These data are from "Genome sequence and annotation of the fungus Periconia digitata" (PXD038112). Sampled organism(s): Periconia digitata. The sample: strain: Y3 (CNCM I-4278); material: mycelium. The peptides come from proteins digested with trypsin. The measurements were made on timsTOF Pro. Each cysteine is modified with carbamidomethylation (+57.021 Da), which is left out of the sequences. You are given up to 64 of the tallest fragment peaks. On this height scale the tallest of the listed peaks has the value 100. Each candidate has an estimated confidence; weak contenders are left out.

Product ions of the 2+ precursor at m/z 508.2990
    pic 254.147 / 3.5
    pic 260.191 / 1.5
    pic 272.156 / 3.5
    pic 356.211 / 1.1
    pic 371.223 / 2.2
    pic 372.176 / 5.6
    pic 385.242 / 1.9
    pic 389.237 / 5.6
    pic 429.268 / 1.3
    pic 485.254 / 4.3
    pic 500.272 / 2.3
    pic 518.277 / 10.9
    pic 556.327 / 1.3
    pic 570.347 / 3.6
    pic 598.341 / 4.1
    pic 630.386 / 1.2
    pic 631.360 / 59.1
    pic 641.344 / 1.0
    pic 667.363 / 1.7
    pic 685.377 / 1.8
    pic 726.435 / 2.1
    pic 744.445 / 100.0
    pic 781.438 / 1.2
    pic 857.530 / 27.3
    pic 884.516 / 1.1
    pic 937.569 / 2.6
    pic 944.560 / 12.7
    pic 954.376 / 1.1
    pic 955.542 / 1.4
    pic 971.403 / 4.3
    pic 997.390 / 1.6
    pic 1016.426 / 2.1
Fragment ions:
389.237,y3 +ELK
518.277,y4 +E
631.360,y5 +L
744.445,y6 +L
857.530,y7 +I
429.268,y7 2+
944.560,y8 +S
272.156,b3 +ASI
385.242,b4 +L
371.223,y3-H2O
500.272,y4-H2O
726.435,y6-H2O
254.147,b3-H2O
372.176,int. LEE
485.254,int. LLEE
Assignment: ASILLEELK
Certainty: 0.99
Close rivals: none
Modified residues: none; Elemental formula: C46H82N10O15; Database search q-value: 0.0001; Protein match: Glutathione S-transferase II (PDIGIT_LOCUS14204, A0A9W4XWK6); Residues: 64-72; Taxon: Periconia digitata; Neutral mass: 1014.583 Da; Order not shown by the fragments: E7-K9